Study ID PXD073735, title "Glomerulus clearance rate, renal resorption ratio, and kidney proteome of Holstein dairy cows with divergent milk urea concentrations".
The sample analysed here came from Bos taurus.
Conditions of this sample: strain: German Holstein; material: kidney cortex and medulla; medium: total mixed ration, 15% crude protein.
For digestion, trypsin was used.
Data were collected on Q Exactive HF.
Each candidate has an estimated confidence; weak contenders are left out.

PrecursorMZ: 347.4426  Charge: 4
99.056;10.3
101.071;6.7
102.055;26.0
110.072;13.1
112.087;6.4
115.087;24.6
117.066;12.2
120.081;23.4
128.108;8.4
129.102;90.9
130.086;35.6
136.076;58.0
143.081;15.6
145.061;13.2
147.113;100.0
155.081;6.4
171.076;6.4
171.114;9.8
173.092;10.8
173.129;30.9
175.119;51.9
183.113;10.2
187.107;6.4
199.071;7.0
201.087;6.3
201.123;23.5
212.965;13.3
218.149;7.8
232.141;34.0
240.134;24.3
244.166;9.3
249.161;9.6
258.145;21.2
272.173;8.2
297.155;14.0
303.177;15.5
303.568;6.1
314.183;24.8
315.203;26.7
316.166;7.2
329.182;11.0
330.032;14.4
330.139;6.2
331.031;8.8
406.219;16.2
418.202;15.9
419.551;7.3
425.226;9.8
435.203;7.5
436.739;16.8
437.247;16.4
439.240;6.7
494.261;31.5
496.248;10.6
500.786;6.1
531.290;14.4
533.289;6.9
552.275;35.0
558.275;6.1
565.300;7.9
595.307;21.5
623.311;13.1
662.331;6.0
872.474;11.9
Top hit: IGSEKPLEEKEK (confidence 0.99)
Modifications: none | Calculated monoisotopic mass: 1385.7402 Da | Precursor error: +0.8 ppm | Explained intensity: 35% | Backbone bonds with an ion: 8 of 11 | Protein match: Paralemmin 3 (PALM3, A0A3Q1LZW1) | Protein positions: 524-535 | Species: Bos taurus | Order not shown by the fragments: P6-L7, E9-E11
Interpreted peaks:
  102.055 imm(E)
  129.102 y1-18
  130.086 y1-17
  147.113 y1
  171.114 b2
  240.134 b3-18
  258.145 b3
  406.219 y10^3
  425.226 y11^3
  436.739 y7^2
  500.786 y8^2
  533.289 y4
  595.307 b6-17
  662.331 y5
  872.474 y7